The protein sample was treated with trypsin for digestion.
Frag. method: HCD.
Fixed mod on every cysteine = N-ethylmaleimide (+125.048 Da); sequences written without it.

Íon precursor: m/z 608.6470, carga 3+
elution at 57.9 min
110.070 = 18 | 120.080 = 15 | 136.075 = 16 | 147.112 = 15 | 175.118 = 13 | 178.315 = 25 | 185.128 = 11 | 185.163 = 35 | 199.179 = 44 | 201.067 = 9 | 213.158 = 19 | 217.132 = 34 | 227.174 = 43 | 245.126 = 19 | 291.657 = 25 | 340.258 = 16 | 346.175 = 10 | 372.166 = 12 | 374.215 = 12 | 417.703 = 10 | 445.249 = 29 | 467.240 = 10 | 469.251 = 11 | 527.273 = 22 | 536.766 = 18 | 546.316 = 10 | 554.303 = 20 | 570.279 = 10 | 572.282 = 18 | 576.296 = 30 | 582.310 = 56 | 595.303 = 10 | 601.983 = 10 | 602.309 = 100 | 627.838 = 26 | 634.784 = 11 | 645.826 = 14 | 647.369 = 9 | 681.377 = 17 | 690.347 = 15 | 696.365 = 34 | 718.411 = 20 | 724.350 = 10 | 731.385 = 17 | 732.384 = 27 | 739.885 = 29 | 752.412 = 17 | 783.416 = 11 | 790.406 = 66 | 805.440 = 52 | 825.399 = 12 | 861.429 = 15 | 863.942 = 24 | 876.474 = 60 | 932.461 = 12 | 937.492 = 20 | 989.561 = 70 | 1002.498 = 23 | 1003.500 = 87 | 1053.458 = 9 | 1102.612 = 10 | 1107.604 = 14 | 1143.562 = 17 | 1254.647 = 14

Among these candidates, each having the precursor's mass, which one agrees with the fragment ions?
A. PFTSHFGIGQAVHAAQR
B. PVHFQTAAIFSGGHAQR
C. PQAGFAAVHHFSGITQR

A

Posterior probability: 99%
Peak assignments: 110.070 -> imm. H | 120.080 -> imm. F | 175.118 -> y(1) | 217.132 -> a(2) | 245.126 -> b(2) | 291.657 -> y(5)^2+ | 346.175 -> b(3) | 372.166 -> internal SHF | 374.215 -> y(3) | 445.249 -> y(4) | 469.251 -> y(9)^2+ | 527.273 -> y(15)^3+ | 536.766 -> b(10)^2+ | 554.303 -> y(11)^2+ | 572.282 -> b(11)^2+ | 576.296 -> y(16)^3+ | 582.310 -> y(5) | 627.838 -> y(12)^2+ | 681.377 -> y(6) | 690.347 -> b(13)^2+ | 696.365 -> y(13)^2+ | 739.885 -> y(14)^2+ | 752.412 -> y(7) | 790.406 -> y(15)^2+ | 825.399 -> b(16)^2+ | 863.942 -> y(16)^2+ | 937.492 -> y(9) | 1107.604 -> y(11) | 1143.562 -> b(11) | 1254.647 -> y(12)